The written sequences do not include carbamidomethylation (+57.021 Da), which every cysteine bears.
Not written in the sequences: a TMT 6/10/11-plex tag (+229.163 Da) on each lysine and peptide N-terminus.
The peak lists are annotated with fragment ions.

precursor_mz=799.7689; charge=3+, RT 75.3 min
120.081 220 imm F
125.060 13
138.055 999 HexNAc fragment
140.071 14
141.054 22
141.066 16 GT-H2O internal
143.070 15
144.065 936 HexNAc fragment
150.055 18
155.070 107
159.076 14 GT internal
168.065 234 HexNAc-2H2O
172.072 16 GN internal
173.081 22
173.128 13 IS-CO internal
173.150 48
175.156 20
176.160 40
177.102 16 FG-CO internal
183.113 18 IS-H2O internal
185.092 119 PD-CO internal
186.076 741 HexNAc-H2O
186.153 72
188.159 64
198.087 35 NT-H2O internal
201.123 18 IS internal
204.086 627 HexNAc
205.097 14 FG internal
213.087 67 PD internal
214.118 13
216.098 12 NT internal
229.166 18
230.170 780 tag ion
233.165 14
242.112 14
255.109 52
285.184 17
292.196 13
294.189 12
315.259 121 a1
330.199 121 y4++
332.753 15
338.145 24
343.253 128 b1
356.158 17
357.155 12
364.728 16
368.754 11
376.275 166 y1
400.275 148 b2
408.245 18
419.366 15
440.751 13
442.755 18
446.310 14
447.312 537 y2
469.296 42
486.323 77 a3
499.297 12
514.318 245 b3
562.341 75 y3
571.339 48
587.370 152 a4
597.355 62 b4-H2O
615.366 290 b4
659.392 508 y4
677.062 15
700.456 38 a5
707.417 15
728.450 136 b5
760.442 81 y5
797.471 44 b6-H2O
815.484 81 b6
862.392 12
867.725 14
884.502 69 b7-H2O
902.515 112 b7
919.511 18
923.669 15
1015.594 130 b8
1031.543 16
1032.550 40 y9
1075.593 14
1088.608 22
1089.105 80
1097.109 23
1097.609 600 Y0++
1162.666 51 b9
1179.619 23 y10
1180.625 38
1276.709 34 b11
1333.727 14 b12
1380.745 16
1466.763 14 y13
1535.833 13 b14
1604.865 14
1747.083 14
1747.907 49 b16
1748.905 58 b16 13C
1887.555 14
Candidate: LGNTISSLFGGGTTPDAK + O-linked sugar of composition HexNAc1 (+203.079 Da) (site open) (90%)
Neutral mass: 2396.285 Da

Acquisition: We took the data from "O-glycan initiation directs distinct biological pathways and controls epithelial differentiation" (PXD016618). Organism: Homo sapiens. Sample conditions: run type: fraction series; strain: HaCaT; material: keratinocyte cell line; extract: Jacalin lectin enriched desialylated O-glycopeptides; method: TMT10plex, Orbitrap Fusion, HCD/ETD; mixed conditions: wild type, GALNT1 knockout, GALNT2 knockout, GALNT3 knockout (three clones each); fraction: high pH fraction 7. The peptides result from digestion with trypsin.